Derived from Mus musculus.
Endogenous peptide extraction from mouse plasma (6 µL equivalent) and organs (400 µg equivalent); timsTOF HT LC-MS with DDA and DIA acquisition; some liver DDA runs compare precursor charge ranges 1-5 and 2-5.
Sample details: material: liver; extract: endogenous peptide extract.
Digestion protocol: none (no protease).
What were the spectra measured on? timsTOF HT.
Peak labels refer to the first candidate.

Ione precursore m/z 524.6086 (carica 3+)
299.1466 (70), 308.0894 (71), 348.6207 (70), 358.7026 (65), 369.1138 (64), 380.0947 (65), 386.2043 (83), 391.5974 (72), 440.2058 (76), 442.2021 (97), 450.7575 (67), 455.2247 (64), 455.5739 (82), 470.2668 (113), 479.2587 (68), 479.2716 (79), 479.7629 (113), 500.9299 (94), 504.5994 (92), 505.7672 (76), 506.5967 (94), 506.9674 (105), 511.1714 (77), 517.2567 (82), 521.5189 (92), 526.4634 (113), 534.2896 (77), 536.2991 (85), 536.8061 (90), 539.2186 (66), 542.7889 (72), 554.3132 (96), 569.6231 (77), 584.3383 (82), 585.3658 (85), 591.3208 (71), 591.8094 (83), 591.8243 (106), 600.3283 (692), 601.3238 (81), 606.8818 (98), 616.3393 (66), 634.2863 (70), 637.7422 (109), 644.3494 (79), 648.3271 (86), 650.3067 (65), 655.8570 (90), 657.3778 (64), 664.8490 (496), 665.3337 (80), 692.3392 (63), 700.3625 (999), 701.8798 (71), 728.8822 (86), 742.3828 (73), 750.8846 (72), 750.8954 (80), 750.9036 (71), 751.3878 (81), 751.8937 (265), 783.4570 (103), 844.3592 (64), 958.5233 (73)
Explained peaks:
- y5, 554.3132
- y7 +KT, 783.4570
- y9(2+) +SS, 479.2587
- y11(2+) +EI, 600.3283
- y12(2+) +E, 664.8490
- y13(2+) +A, 700.3625
- y14(2+) +T, 750.8846
- y14(3+), 500.9299
- y9-H2O(2+), 470.2668
- y11-H2O(2+), 591.3208
- y11-NH3(2+), 591.8094
- y14-NH3(2+), 742.3828
- y14(2+) isotope, 751.3878
Assignment: ATAEEISSKTGNKVH (prob. 0.99)
Elemental formula: C65H110N20O25; Calculated mass: 1570.7951 Da; Error: +5.6 ppm; Bonds covered: 7 of 14; Protein match: 2,4-dienoyl-CoA reductase [(3E)-enoyl-CoA-producing], mitochondrial (Decr1, Q9CQ62); Taxon: Mus musculus; Precursor neutral mass: 1570.804 Da; Stretches of unproven order: E5-I6, K9-T10, G11-H15